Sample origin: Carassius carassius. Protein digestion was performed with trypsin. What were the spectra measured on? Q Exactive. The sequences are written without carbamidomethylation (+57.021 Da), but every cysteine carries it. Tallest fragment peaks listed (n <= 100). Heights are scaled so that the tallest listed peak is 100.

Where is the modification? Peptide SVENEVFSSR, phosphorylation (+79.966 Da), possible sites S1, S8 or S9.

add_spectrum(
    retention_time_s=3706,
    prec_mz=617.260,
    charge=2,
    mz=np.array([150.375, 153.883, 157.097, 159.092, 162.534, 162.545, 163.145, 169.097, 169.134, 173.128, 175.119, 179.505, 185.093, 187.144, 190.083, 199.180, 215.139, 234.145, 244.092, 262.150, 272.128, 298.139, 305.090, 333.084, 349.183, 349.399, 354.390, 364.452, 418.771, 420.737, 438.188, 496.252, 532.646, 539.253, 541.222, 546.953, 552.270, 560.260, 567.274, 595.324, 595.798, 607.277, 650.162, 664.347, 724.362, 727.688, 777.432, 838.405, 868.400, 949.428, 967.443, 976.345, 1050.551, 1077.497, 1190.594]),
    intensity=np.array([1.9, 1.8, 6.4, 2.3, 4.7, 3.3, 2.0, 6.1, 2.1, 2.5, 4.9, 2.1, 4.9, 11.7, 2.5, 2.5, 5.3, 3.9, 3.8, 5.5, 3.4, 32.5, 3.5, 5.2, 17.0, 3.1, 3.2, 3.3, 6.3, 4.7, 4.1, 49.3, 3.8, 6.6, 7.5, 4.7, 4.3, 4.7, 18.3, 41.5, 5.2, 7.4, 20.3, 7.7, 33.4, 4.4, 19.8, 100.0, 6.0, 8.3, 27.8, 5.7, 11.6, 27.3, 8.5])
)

The modified site is S1, giving S[+79.9663]VENEVFSSR. y4 at 496.252, y5 at 595.324 and y7 at 838.405 can be matched with the modification on S1, but not with it on S8. Localization to S1 is in line with y4 at 496.252, y5 at 595.324 and y7 at 838.405; localization to S9 is not.

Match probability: 99%
Annotation: 175.119 is y1, 262.150 is y2, 349.183 is y3, 496.252 is y4, 595.324 is y5, 724.362 is y6, 838.405 is y7, 967.443 is y8, 169.097 is b2-H3PO4, 298.139 is b3-H3PO4, 541.222 is b5-H3PO4, 244.092 is internal EN